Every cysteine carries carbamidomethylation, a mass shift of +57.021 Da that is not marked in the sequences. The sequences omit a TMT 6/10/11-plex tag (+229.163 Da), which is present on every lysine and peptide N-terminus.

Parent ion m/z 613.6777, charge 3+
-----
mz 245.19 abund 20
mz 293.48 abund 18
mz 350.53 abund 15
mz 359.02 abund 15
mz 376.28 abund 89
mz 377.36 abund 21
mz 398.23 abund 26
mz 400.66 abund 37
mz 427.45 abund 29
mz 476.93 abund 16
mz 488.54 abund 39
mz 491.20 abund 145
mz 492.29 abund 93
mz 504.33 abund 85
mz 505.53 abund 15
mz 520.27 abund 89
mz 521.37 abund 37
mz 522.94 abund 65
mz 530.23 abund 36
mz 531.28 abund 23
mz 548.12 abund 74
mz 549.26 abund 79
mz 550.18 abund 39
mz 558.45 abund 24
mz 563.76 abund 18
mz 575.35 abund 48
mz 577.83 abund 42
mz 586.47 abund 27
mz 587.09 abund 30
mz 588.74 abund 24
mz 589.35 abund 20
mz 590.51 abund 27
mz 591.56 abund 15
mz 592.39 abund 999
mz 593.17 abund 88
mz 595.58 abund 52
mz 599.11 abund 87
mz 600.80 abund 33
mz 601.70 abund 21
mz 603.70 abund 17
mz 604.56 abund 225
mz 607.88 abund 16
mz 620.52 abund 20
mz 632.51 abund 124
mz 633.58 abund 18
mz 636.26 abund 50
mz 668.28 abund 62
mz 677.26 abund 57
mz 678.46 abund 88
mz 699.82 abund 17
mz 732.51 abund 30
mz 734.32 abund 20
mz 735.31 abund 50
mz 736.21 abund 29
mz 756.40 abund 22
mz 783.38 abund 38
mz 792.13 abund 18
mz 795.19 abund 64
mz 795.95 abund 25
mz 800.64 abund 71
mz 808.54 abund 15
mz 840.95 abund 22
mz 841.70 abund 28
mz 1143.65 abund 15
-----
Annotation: 376.28 = y1 +K | 504.33 = y2 +Q | 575.35 = y3 +A | 632.51 = y4 +G | 398.23 = y5^2 +Y | 520.27 = y7^2 +PM(ox) | 586.47 = b3 +RAE | 800.64 = b5 +IT | 522.94 = b7^2 +PM(ox) | 604.56 = b8^2 +Y | 668.28 = b10^2 +GA | 732.51 = b11^2 +Q | 783.38 = b5-17 | 377.36 = y1 13C | 505.53 = y2 13C | 633.58 = y4 13C
Leading candidate: RAEITPM(ox)YGAQK - 0.99
Calculated mass: 1838.0126 Da; Precursor error: -0.7 ppm; Explained intensity: 27%; Cleavages seen: 7 of 11; Source protein: Growth hormone-inducible transmembrane protein (Ghitm, Q91VC9); Species: Mus musculus; Observed mass: 1838.011 Da

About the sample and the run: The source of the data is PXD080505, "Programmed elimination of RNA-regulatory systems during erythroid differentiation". The study's record names Homo sapiens and Mus musculus. Recorded for this sample: material: sorted blood reticulocytes; method: TMT multiplexed, SPS-MS3 with FAIMS; fraction: BPRP fraction 05. enzyme=trypsin. MS2 fragmentation method: CID. Fragment m/z values are accurate only to about 0.5.